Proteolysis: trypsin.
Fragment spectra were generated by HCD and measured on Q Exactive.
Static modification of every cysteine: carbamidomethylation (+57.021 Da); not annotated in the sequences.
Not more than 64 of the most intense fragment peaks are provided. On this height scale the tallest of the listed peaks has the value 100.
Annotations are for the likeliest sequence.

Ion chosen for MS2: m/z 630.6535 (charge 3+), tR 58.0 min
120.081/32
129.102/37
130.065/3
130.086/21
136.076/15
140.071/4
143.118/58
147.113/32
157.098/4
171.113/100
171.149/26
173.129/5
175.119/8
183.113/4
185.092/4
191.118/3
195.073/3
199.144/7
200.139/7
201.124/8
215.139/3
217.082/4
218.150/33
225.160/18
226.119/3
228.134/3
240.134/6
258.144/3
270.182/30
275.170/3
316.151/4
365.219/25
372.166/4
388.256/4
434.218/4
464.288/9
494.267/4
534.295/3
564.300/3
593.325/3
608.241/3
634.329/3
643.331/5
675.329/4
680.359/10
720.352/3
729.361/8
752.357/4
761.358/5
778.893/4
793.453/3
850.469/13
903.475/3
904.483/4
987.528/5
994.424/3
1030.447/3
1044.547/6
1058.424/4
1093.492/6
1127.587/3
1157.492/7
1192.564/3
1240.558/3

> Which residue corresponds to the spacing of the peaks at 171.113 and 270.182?
The gap is 99.069, which matches valine (V), residue mass 99.068.

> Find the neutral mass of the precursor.
Result 1888.939 Da; calc: (m/z − 1.00728) × 3.

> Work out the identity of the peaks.
120.081 (imm. F) | 129.102 (y(1)-18) | 130.086 (y(1)-17) | 143.118 (a(2)) | 147.113 (y(1)) | 157.098 (internal VG) | 171.113 (b(2)) | 171.149 (internal VV-28) | 183.113 (y(3)^2) | 199.144 (internal VV) | 200.139 (y(2)-18) | 201.124 (y(2)-17) | 217.082 (internal SE) | 218.150 (y(2)) | 240.134 (internal GIS-18) | 258.144 (internal GIS) | 270.182 (b(3)) | 316.151 (internal SEV) | 365.219 (y(3)) | 464.288 (y(4)) | 494.267 (y(9)^2) | 593.325 (y(5)) | 643.331 (y(13)-64^2) | 675.329 (y(13)^2) | 680.359 (y(6)) | 729.361 (y(15)-64^2) | 761.358 (y(15)^2) | 793.453 (y(7)) | 850.469 (y(8)) | 987.528 (y(9)) | 1044.547 (y(10)) | 1127.587 (y(11)-64)

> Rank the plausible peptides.
VAVVGDGTM[+15.9949]GHGISEVFAK - 99%

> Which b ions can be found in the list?
b2 and b3.

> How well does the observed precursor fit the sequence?
The m/z should be 630.6524 in theory, so the error is +1.8 ppm.

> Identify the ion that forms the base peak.
That peak, m/z 171.113, is b(2): the first 2 residues (VA), charge 1+.